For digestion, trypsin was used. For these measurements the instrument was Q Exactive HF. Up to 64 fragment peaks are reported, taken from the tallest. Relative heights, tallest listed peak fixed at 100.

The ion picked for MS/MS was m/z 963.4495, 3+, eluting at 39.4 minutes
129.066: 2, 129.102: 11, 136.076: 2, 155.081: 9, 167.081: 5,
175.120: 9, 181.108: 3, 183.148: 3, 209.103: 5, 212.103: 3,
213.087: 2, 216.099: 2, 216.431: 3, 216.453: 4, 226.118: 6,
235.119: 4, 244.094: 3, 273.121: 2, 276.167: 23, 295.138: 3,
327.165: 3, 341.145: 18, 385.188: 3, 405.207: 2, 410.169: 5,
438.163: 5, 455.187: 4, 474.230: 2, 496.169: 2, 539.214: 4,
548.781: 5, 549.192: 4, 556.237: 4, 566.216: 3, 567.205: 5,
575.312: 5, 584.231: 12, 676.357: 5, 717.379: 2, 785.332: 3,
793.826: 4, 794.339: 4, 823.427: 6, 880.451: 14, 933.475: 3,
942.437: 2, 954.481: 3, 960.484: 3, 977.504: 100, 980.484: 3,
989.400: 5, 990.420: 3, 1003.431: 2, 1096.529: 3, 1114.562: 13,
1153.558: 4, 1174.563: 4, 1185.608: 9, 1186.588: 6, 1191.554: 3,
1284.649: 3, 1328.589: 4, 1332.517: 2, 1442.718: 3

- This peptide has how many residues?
  Residues: 29.

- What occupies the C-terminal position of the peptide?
  R, arginine.

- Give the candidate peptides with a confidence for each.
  {"PGADNEPNGHTNGANGTVAHPGFTAVETR": 0.99}

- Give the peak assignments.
  int. GA at 129.066 | b2 at 155.081 | y1 at 175.120 | int. AH-CO at 181.108 | int. AH at 209.103 | int. PN at 212.103 | int. TN at 216.099 | b3 at 226.118 | int. HP at 235.119 | int. NE at 244.094 | int. TNG at 273.121 | y2 at 276.167 | b4 at 341.145 | y3 at 405.207 | b5-NH3 at 438.163 | b5 at 455.187 | int. PGFTA at 474.230 | y10-H2O^2 at 548.781 | a6 at 556.237 | b6-H2O at 566.216 | b6-NH3 at 567.205 | y5 at 575.312 | b6 at 584.231 | y6 at 676.357 | b17-H2O^2 at 793.826 | y7 at 823.427 | y8 at 880.451 | y9-NH3 at 960.484 | y9 at 977.504 | b10 at 989.400 | y10 at 1114.562 | y11 at 1185.608 | y12 at 1284.649 | y14 at 1442.718

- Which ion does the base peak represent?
  The peak at m/z 977.504 belongs to y9, i.e. the last 9 residues (PGFTAVETR), charge 1+.

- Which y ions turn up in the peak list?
  y1, y2, y3, y5, y6, y7, y8, y9, y10, y11, y12 and y14.

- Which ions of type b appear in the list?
  b2, b3, b4, b5, b6 and b10.

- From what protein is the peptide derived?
  homocitrate synthase (ALT_5520, A0AAN4PK64, Aspergillus lentulus), residues 3 to 31.